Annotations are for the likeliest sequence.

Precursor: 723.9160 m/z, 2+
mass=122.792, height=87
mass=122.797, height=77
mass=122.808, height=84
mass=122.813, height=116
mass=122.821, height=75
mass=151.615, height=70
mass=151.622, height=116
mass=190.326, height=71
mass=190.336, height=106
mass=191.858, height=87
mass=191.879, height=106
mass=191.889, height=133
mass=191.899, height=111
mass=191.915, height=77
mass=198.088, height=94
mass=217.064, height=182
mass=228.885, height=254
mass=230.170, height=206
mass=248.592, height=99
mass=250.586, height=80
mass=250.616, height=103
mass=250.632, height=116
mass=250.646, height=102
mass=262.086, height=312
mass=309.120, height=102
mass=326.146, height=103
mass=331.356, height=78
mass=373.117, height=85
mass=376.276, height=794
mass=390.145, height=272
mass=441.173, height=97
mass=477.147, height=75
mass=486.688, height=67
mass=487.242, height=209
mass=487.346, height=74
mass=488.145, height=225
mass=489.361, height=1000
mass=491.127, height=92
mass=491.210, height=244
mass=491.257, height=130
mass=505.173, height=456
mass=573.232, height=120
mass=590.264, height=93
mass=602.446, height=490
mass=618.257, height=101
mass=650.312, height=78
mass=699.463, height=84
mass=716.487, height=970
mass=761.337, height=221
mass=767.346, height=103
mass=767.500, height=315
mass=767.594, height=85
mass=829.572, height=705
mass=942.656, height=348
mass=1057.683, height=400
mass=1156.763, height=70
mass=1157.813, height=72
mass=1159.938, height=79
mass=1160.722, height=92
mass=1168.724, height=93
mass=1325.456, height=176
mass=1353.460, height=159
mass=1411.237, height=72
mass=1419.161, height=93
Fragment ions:
376.276: y1
489.361: y2
602.446: y3
716.487: y4
829.572: y5
942.656: y6
1057.683: y7
262.086: b2
390.145: b3
505.173: b4
618.257: b5
699.463: y4-NH3
1168.724: y8-NH3
198.088: b2-CH4SO
326.146: b3-CH4SO
373.117: b3-NH3
441.173: b4-CH4SO
488.145: b4-NH3
590.264: a5
230.170: cleaved tag
Putative peptide: M[Oxidation]NQDLLNLLK[TMT6plex] (very strong, 99%)
PTMs: oxidation on M1 and a TMT 6/10/11-plex tag on K10; Formula: C60[13C]4H112N15[15N]O19S; Explained intensity: 58%; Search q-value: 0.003; Precursor neutral mass: 1445.817 Da

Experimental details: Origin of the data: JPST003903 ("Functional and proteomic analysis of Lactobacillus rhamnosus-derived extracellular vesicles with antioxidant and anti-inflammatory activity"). organism=Lacticaseibacillus rhamnosus. Sample conditions: strain: BS-Pro-8 (KCTC 15876BP); material: bacterial vesicles (extracellular vesicles and cell-derived vesicles, pooled); method: TMT 6-plex, nano-LC C18, Orbitrap Exploris 480; tmt channels: extracellular vesicles and cell-derived vesicles. Protease for the digest: trypsin. Fragmentation used: HCD.